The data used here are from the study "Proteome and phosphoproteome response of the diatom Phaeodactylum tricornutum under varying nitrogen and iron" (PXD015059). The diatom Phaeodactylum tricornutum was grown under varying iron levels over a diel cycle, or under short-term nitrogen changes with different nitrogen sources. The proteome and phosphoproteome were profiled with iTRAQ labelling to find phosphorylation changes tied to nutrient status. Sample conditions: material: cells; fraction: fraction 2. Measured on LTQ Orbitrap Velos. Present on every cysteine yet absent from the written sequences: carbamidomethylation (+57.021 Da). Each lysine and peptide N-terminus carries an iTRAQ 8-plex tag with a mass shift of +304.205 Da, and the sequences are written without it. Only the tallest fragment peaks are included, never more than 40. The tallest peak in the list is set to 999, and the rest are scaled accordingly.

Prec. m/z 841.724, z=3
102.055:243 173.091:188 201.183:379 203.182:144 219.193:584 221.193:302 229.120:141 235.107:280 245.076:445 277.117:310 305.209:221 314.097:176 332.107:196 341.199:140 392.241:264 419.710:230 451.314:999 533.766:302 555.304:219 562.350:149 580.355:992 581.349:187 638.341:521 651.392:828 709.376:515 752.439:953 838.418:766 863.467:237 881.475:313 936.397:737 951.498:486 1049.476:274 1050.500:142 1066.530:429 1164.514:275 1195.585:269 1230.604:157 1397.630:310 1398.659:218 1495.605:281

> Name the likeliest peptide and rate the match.
1. SYT[+79.9663]AELDESDFETAEK (secure)

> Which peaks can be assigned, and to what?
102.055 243 immonium E
173.091 188 internal TA
201.183 379 ?
203.182 144 ?
219.193 584 ?
221.193 302 ?
229.120 141 internal LD
235.107 280 ?
245.076 445 internal DE
277.117 310 internal FE
305.209 221 cleaved tag
314.097 176 internal DES-H2O
332.107 196 internal DES
341.199 140 ?
392.241 264 b1
419.710 230 ?
451.314 999 y1
533.766 302 ?
555.304 219 b2
562.350 149 y2-H2O
580.355 992 y2
581.349 187 y2 13C
638.341 521 b3-H3PO4
651.392 828 y3
709.376 515 b4-H3PO4
752.439 953 y4
838.418 766 b5-H3PO4
863.467 237 y5-H2O
881.475 313 y5
936.397 737 b5
951.498 486 b6-H3PO4
1049.476 274 b6
1050.500 142 ?
1066.530 429 b7-H3PO4
1164.514 275 ?
1195.585 269 ?
1230.604 157 y8
1397.630 310 b10-H3PO4
1398.659 218 ?
1495.605 281 b10

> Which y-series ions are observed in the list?
y1, y2, y3, y4, y5 and y8.

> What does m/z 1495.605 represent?
The peak at m/z 1495.605 is assigned to b10, which represents the first 10 residues (SYTAELDESD), charge 1+.

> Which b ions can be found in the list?
b1, b2, b5, b6 and b10.